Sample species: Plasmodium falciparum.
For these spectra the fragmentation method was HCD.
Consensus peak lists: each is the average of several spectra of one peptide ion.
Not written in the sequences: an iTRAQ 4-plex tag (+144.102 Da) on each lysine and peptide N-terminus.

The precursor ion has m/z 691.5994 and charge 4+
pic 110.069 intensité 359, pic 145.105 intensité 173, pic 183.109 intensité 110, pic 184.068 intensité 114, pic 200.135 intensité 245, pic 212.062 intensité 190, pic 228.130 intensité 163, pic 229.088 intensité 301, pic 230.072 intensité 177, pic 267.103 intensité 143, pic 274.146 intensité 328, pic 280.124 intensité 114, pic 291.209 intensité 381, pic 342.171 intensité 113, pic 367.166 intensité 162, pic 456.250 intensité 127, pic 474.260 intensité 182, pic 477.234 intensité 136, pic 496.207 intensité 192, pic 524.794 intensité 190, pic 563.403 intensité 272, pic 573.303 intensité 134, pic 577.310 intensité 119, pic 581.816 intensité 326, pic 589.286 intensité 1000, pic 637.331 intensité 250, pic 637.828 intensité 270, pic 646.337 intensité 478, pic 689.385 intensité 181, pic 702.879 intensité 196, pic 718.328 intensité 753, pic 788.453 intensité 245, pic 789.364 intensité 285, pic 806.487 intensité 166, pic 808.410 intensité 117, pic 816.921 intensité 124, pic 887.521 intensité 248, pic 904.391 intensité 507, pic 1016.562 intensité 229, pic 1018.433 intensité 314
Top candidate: ELSDEADNLNNIENNQNEKK (near certain)
Theoretical neutral mass: 2762.3684 Da | Intensity explained: 75% | Order not fixed by the main ion series: L2-S3, N15-Q16, N17-E18
Peak assignments: intact tag at 145.105, int NL-28 at 200.135, int NL at 228.130, int NN at 229.088, int DN at 230.072, b1 at 274.146, y1 at 291.209, int NLN at 342.171, b3-18 at 456.250, b3 at 474.260, y6^2+ at 524.794, y2 at 563.403, y7-17^2+ at 573.303, y7^2+ at 581.816, b4 at 589.286, y8-18^2+ at 637.331, y8-17^2+ at 637.828, y8^2+ at 646.337, y9^2+ at 702.879, b5 at 718.328, b6 at 789.364, y4 at 806.487, y11-17^2+ at 808.410, y11^2+ at 816.921, b7 at 904.391, b8 at 1018.433